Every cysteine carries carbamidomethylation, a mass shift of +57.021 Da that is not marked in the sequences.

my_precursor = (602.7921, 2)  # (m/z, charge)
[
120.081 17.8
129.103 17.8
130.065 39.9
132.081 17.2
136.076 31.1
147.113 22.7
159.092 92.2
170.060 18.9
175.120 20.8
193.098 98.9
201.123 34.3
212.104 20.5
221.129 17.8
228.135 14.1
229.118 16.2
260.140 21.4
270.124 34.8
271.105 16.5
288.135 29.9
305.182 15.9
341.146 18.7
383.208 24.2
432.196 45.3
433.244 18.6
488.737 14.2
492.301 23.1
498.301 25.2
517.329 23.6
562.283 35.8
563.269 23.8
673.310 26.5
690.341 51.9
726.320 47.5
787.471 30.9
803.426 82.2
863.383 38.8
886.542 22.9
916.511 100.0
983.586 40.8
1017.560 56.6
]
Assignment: DLLHYCLDR
Estimated probability: 50%
Other possibilities: DILHYCLDR (confidence 50%)
Neutral mass: 1203.570 Da
Matched peaks (best match): imm. Y 136.076; y1 175.120; a2 201.123; b2 229.118; y6(2+) 432.196; y7(2+) 488.737; y5 726.320; y6 863.383

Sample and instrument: Proteolysis was carried out with trypsin. Peptides were fragmented with HCD and the spectra were recorded on LTQ Orbitrap Elite.